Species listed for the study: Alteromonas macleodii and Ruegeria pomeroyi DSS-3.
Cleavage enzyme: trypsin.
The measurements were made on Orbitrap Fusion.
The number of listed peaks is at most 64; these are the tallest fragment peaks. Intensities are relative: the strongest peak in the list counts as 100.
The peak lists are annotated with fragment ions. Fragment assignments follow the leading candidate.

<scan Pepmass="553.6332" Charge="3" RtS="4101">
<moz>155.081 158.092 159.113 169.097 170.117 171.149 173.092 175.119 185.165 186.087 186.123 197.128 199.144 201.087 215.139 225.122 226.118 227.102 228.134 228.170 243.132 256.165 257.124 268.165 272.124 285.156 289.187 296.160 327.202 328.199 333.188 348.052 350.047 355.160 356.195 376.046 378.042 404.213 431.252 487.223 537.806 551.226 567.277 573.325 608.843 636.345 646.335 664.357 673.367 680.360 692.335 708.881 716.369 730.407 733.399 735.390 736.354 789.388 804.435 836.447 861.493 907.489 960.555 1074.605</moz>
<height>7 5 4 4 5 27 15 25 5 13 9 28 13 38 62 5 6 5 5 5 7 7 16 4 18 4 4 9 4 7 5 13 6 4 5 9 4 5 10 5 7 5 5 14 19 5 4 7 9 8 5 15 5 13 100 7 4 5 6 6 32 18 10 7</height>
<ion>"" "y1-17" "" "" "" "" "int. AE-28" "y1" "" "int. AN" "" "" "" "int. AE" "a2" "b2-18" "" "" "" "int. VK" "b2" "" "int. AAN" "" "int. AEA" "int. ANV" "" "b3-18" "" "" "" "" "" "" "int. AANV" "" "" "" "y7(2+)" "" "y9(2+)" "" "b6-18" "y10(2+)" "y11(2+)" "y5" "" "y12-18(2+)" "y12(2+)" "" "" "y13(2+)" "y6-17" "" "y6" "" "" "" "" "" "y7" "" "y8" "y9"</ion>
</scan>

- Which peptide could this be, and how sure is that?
  EIAEAANVKPNTFVR
Probability: 99%

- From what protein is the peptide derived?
  SIS domain protein (SPO1591, Q5LT23, Ruegeria pomeroyi), residues 46 to 60.

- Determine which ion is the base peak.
  The m/z 733.399 peak is y6, meaning the last 6 residues (PNTFVR), charge 1+.

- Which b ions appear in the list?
  b2.